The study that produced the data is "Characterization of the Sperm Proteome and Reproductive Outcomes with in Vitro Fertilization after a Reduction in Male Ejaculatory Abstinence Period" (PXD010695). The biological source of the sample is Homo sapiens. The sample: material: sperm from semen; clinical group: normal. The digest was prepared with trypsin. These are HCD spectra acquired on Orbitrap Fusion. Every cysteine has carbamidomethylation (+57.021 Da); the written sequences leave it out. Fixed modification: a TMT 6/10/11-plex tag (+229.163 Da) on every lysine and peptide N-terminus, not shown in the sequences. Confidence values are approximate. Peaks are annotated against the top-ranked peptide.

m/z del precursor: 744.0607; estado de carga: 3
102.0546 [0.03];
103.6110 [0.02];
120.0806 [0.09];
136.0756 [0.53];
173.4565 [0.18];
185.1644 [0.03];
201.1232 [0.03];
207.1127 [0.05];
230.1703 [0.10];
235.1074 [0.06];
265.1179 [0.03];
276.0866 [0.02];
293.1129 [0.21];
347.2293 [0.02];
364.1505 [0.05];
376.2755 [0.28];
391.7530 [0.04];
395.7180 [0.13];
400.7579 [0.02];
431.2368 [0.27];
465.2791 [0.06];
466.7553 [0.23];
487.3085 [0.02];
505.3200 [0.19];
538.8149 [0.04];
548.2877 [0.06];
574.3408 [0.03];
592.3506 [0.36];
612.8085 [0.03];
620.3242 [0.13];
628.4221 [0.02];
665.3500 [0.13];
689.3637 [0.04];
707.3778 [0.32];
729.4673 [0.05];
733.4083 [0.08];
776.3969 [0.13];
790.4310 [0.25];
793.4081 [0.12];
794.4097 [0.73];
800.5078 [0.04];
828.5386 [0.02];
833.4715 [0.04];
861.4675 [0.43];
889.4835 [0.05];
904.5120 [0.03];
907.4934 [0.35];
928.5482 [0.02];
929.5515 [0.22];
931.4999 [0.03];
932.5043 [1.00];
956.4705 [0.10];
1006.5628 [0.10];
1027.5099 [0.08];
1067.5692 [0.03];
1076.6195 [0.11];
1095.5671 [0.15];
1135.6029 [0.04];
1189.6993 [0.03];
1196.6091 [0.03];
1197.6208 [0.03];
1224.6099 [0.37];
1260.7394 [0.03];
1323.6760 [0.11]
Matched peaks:
376.2755,y1
505.3200,y2
592.3506,y3
707.3778,y4
794.4097,y5
907.4934,y6
1006.5628,y7
1135.6029,y8
620.3242,b3
733.4083,b4
790.4310,b5
861.4675,b6
932.5043,b7
1095.5671,b8
1224.6099,b9
1323.6760,b10
487.3085,y2-H2O
574.3408,y3-H2O
689.3637,y4-H2O
776.3969,y5-H2O
889.4835,y6-H2O
833.4715,a6
904.5120,a7
1067.5692,a8
1196.6091,a9
201.1232,int LS
207.1127,int AY-CO
235.1074,int AY
265.1179,int YE-CO
293.1129,int YE
364.1505,int AYE
102.0546,immonium E
120.0806,immonium F
136.0756,immonium Y
230.1703,whole tag
1197.6208,a9 iso1
Ranked matches:
1. FQDLGAAYEVLSDSEK: firm, 99%
Calculated mass: 2229.1571 Da | Precursor mass error: +1.4 ppm | Matched intensity: 75% | Cleavages seen: 13 of 15 | Protein's organism: Homo sapiens | Precursor neutral mass: 2229.160 Da